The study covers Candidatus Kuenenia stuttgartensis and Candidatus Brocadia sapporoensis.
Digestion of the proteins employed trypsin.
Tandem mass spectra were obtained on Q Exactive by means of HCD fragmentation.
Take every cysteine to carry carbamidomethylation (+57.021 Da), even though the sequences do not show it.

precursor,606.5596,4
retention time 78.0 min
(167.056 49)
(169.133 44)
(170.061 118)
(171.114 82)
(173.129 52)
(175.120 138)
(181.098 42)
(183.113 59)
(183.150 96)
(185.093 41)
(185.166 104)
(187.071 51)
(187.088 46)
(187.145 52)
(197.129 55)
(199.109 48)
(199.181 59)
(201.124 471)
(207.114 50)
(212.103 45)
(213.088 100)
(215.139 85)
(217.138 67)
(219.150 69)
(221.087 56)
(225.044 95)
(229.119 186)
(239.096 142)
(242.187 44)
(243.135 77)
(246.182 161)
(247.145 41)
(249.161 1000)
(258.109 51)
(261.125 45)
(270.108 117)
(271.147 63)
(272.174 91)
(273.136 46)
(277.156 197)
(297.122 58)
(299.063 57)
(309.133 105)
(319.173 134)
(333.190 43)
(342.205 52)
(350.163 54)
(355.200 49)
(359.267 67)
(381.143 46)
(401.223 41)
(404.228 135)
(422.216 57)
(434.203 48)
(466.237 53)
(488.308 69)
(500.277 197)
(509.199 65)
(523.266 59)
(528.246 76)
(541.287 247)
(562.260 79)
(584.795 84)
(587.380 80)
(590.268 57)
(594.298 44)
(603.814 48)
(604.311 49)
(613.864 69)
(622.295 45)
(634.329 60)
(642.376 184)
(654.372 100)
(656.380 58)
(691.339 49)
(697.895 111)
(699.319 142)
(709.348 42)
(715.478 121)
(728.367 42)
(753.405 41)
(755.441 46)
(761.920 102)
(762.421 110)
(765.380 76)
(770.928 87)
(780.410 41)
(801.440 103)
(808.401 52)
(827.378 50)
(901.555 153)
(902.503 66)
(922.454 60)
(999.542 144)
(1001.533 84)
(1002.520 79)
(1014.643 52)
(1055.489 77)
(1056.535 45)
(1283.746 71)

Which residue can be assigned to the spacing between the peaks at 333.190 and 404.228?
They sit 71.038 apart, and that matches alanine (A) (residue mass 71.037).

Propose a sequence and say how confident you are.
  GNHITWVNWQSTPTFIHAGTR, very strong, 99%

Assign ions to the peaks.
y1 175.120
y5 3+ 181.098
y5 2+ 271.147
b3 309.133
y6-NH3 2+ 319.173
y3 333.190
y7 2+ 401.223
y4 404.228
b4 422.216
y9 2+ 500.277
b5 523.266
y5 541.287
y16 3+ 634.329
y6 654.372
b6-H2O 691.339
b6 709.348
y7 801.440
b8 922.454
y9 999.542

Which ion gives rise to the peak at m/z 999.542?
You are looking at y9 at m/z 999.542, which corresponds to the last 9 residues (PTFIHAGTR), charge 1+.